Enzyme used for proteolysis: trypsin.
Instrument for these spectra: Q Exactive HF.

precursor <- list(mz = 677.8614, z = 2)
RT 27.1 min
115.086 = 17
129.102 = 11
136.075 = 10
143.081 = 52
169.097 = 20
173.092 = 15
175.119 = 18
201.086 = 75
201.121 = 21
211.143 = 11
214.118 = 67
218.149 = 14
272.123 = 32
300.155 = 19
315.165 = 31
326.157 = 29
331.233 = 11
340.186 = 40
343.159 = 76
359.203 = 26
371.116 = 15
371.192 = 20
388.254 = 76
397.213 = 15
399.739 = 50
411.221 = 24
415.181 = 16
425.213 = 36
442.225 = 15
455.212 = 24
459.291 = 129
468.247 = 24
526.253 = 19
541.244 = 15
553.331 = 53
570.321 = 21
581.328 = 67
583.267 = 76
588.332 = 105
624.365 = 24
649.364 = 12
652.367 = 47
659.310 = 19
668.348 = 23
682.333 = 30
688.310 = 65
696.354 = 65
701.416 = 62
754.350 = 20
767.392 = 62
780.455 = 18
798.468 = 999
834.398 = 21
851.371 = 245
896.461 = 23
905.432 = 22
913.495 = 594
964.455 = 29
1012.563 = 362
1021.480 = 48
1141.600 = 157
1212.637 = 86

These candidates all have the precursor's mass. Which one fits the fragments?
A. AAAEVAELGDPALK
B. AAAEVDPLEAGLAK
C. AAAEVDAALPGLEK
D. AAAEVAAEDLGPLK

Answer: B, AAAEVDPLEAGLAK. Per candidate, the matched b and y ions number 9 for A, 17 for B, 10 for C and 8 for D.

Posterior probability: 0.99
Peak annotations: 798.468: y8, 913.495: y9, 1012.563: y10, 1141.600: y11, 459.291: y5, 588.332: y6, 1212.637: y12, 343.159: b4, 388.254: y4, 201.086: int. AE, 581.328: int. PLEAGL, 214.118: b3, 767.392: b8, 701.416: y7, 143.081: b2, 399.739: y8^2, 340.186: int. PLE, 272.123: int. AAE, 315.165: a4, 411.221: int. PLEA, 468.247: int. PLEAG, 455.212: int. DPLE, 896.461: y9-NH3, 570.321: y6-H2O, 201.121: y2-NH3, 371.192: int. AAEV, 300.155: int. AEV, 780.455: y8-H2O, 115.086: a2, 415.181: int. AEVD, 442.225: b5, 173.092: int. AE-CO, 218.149: y2, 331.233: y3, 129.102: y1-H2O, 211.143: int. PL